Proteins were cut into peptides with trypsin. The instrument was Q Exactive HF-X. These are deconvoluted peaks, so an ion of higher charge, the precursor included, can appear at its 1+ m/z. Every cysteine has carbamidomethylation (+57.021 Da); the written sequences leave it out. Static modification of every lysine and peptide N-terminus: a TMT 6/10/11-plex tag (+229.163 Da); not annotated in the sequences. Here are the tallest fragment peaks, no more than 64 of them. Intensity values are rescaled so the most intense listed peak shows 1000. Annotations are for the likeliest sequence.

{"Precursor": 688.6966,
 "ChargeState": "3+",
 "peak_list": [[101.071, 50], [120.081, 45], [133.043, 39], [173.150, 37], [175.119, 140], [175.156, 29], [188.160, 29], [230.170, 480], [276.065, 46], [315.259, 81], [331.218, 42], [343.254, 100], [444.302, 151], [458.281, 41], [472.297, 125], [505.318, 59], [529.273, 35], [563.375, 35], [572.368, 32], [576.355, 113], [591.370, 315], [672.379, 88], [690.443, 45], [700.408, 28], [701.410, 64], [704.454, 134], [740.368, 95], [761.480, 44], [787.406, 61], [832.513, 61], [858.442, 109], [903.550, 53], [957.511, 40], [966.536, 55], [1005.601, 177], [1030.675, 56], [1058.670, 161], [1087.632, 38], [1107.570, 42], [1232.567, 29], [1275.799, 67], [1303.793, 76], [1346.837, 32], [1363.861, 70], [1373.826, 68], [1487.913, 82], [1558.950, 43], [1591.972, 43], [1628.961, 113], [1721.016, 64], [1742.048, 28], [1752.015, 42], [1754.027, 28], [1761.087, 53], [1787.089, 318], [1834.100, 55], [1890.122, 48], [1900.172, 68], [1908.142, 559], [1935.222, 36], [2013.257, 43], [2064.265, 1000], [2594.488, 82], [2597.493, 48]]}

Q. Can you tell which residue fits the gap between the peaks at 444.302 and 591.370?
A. The gap comes to 147.068. The residue that fits is phenylalanine (F), residue mass 147.068.

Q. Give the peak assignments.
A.
mz,ion
101.07,immonium Q
120.08,immonium F
133.04,immonium C(cam)
175.12,y1+
230.17,tag ion
331.22,b1+
444.30,b2+
563.38,a3+
591.37,b3+
672.38,y5+
704.45,b4+
787.41,y6+
832.51,b5+
858.44,y7+
957.51,y8+
1107.57,b7+
1232.57,y10+

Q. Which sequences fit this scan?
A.
1. TLFIQCDVADQQQLR	99%

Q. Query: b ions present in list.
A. b1, b2, b3, b4, b5 and b7.

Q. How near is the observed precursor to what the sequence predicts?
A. Calculated m/z: 688.6964; error: +0.3 ppm.

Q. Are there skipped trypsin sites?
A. No site was missed.

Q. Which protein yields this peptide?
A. 15-hydroxyprostaglandin dehydrogenase [NAD(+)] (HPGD, P15428), residues 58 to 72.